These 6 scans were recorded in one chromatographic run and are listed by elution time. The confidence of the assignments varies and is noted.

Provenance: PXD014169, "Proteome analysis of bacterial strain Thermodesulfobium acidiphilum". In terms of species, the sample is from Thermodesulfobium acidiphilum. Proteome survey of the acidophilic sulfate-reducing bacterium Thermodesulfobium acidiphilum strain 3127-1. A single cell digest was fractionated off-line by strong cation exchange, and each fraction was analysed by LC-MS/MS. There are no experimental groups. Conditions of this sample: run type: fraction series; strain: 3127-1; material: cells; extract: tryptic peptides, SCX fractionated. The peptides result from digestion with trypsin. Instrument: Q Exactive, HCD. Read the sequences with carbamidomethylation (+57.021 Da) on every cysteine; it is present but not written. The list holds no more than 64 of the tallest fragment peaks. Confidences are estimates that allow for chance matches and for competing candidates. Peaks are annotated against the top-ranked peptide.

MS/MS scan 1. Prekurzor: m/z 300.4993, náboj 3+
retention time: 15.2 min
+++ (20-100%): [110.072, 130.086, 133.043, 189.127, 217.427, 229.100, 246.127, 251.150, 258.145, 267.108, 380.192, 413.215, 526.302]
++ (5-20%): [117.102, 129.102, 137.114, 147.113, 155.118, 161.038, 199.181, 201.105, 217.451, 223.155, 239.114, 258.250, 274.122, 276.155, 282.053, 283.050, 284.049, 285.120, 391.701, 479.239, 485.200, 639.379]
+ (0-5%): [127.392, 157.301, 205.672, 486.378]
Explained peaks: {"147.113": "y1 +K", "276.155": "y2 +E", "413.215": "y3 +H", "526.302": "y4 +L", "274.122": "b2 +LC", "129.102": "y1-H2O", "130.086": "y1-NH3", "258.145": "y2-H2O", "246.127": "a2", "223.155": "int LH-CO", "239.114": "int HE-CO", "251.150": "int LH", "267.108": "int HE", "380.192": "int LHE", "110.072": "imm(H)", "133.043": "imm(C(cam))"}
Sequence: LCVLHEK with an M+1 precursor (prob. 85%)
Order not shown by the fragments: L1-C2

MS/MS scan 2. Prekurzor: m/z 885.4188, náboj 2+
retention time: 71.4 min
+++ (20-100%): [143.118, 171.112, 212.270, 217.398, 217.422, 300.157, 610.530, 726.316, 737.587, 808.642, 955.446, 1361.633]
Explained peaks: {"726.316": "y6", "171.112": "b2 +GI", "300.157": "b3 +E", "143.118": "a2"}
Sequence: GIETSVDIVEGMEFDK with an M+1 precursor (prob. 60%)

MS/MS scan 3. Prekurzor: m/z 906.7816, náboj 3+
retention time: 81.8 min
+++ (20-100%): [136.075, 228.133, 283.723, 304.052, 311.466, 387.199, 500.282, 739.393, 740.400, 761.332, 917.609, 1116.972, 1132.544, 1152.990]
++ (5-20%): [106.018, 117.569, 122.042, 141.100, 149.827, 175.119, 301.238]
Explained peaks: {"175.119": "y1 +R", "387.199": "y3 +PD", "500.282": "y4 +L", "1132.544": "y10", "228.133": "b2 +VQ", "136.075": "imm(Y)"}
Sequence: VQAFSTDGAILYGYVDDSTTILPDR with an M+1 precursor (prob. 60%)

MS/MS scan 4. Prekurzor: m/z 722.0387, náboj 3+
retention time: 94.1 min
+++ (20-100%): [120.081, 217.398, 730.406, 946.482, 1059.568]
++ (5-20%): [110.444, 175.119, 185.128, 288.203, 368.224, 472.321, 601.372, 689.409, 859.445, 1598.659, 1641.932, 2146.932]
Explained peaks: {"175.119": "y1 +R", "288.203": "y2 +L", "472.321": "y4 +AI", "601.372": "y5 +E", "730.406": "y6 +E", "859.445": "y7 +E", "946.482": "y8 +S", "1059.568": "y9 +I", "185.128": "b2 +LA", "120.081": "imm(F)"}
Sequence: LAMDFLNEGLISEEEAILR with an M+1 precursor (prob. 99%)
Order not shown by the fragments: L1-A2, M3-L10, A16-I17

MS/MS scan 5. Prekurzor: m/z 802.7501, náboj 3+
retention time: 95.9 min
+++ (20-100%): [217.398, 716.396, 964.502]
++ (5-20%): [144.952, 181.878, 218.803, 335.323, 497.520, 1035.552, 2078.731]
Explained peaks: {"716.396": "y6", "964.502": "y8 +TF", "1035.552": "y9 +A"}
Sequence: GPLLDNGEVDM[Oxidation]VIATFTITPER with an M+2 precursor (prob. 50%); else GPLLDN[Deamidated]GEVDM[Oxidation]VIATFTITPER with an M+1 precursor (prob. 10%)

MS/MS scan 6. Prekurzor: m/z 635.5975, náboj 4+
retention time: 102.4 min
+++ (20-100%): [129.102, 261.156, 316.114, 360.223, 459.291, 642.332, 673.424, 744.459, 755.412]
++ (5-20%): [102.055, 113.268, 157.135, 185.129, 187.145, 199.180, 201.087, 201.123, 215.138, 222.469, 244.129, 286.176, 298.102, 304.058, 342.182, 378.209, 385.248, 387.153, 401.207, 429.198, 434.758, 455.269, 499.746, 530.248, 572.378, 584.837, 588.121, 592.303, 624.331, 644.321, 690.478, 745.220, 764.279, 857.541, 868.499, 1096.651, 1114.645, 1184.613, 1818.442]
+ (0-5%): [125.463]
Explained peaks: {"261.156": "y2 +NK", "360.223": "y3 +V", "459.291": "y4 +V", "572.378": "y5 +I", "673.424": "y6 +T", "744.459": "y7 +A", "857.541": "y8 +L", "1114.645": "y11 +GEA", "642.332": "b6", "755.412": "b7 +I", "378.209": "b7++", "868.499": "b8 +I", "434.758": "b8++", "592.303": "b11++ +AED", "129.102": "y1-H2O", "244.129": "y2-NH3", "1096.651": "y11-H2O", "157.135": "int IA-CO", "185.129": "int IA", "187.145": "int TI-CO", "201.087": "int AE", "215.138": "int TI", "286.176": "int LAT", "298.102": "int AED-H2O", "316.114": "int AED", "342.182": "int PML", "387.153": "int EGEA", "429.198": "int IAED", "455.269": "int PMLI", "102.055": "imm(E)"}
Sequence: N[Deamidated]GKPMLIIAEDLEGEALATIVVNK (prob. 90%)
Order not shown by the fragments: N1-L6, A9-D11, L12-E13, G14-A16, N23-K24